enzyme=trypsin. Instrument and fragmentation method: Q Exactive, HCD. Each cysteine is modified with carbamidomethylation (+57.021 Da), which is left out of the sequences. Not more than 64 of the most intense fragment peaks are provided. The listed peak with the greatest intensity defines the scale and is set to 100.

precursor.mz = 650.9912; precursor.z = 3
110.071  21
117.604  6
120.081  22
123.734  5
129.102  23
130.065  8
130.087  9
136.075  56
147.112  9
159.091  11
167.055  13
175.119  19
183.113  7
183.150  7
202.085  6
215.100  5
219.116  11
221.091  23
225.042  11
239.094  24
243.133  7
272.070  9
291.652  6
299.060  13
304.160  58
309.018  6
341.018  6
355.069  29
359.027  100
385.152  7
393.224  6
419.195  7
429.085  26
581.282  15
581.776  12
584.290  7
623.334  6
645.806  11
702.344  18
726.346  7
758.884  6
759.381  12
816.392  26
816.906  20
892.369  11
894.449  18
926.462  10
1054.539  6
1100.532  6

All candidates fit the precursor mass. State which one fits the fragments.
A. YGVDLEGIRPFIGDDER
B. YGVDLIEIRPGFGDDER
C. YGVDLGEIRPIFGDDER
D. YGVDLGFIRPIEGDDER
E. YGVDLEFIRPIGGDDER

The answer is B, YGVDLIEIRPGFGDDER. Matches among the b and y ions: 8 for A, 11 for B, 8 for C, 8 for D and 8 for E.

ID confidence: very strong
Fragment annotation: 175.119 is y1, 304.160 is y2, 419.195 is y3, 892.369 is y8, 581.282 is y10²⁺, 645.806 is y11²⁺, 702.344 is y12²⁺, 758.884 is y13²⁺, 816.392 is y14²⁺, 894.449 is y16²⁺, 221.091 is b2, 120.081 is immonium F, 136.075 is immonium Y